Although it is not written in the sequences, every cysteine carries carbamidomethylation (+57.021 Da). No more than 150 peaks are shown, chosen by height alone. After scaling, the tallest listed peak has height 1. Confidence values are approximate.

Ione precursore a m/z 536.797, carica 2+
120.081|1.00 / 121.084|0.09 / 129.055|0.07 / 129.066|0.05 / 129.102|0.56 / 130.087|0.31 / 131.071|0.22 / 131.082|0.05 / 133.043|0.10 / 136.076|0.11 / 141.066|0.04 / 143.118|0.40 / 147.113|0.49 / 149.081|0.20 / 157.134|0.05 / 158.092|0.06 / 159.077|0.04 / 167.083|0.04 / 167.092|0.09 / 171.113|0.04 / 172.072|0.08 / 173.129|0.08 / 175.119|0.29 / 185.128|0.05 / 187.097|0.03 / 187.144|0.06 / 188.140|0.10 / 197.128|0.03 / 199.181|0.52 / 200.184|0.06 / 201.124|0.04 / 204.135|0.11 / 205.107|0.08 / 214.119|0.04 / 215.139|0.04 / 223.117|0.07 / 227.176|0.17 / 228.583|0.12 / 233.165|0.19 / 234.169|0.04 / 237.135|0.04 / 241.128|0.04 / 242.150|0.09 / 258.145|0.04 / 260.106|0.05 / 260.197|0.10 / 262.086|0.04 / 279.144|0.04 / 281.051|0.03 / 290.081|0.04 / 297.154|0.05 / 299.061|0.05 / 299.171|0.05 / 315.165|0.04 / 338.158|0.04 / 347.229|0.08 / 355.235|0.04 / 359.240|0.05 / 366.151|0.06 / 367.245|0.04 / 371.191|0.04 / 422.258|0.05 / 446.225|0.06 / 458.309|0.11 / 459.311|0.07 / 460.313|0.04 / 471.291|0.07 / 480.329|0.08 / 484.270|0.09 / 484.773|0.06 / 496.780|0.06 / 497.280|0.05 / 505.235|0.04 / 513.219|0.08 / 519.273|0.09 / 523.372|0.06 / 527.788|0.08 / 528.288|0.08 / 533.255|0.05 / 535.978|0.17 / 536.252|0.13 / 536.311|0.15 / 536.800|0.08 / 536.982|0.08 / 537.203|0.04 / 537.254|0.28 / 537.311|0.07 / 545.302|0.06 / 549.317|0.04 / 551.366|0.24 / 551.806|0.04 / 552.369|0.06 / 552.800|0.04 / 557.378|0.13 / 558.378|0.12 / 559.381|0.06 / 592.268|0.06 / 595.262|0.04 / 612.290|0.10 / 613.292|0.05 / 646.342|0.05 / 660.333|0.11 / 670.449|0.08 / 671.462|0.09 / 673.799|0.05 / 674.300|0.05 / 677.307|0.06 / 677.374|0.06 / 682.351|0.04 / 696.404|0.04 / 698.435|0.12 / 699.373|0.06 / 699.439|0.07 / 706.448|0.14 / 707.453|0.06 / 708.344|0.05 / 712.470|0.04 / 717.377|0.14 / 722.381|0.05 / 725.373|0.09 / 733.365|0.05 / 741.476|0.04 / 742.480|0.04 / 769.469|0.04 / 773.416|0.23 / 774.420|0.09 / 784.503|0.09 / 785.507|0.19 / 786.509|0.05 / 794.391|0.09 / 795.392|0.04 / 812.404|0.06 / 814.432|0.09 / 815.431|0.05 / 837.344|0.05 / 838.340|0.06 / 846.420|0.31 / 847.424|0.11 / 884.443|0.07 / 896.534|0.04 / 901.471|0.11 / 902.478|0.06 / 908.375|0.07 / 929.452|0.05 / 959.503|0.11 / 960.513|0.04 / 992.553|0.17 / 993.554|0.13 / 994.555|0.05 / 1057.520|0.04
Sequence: LLEALQEEK
Certainty: confident
Calculated monoisotopic mass: 1071.5812 Da
Share of listed intensity explained: 23%
Backbone bonds with an ion: 6 of 8
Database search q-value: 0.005
From protein: Centrosomal protein of 63 kDa (CEP63, Q96MT8)
Neutral mass: 1071.579 Da
Order taken from the database: Q6-E8
Interpreted peaks: 129.102: y1-H2O+, 130.087: y1-NH3+, 147.113: y1+, 199.181: a2+, 200.184: a2+ M+1, 227.176: b2+, 258.145: y2-H2O+, 315.165: y5-NH3++, 371.191: LQE internal, 527.788: prec-H2O++, 528.288: prec-NH3++, 533.255: y4+, 536.800: prec++, 646.342: y5+, 699.373: y6-H2O+, 717.377: y6+, 846.420: y7+, 847.424: y7+ M+1, 959.503: y8+, 960.513: y8+ M+1

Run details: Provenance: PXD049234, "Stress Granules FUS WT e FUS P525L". Organism of origin: Homo sapiens. Experimental condition: material: stress granule immunoprecipitate; genotype: FUS wild type; treatment: anti-GFP pull-down (GFP-G3BP1); stress: sodium arsenite 0.5 mM. For digestion, trypsin was used. The fragmentation method was HCD, and the measurements were made on Orbitrap Exploris 480.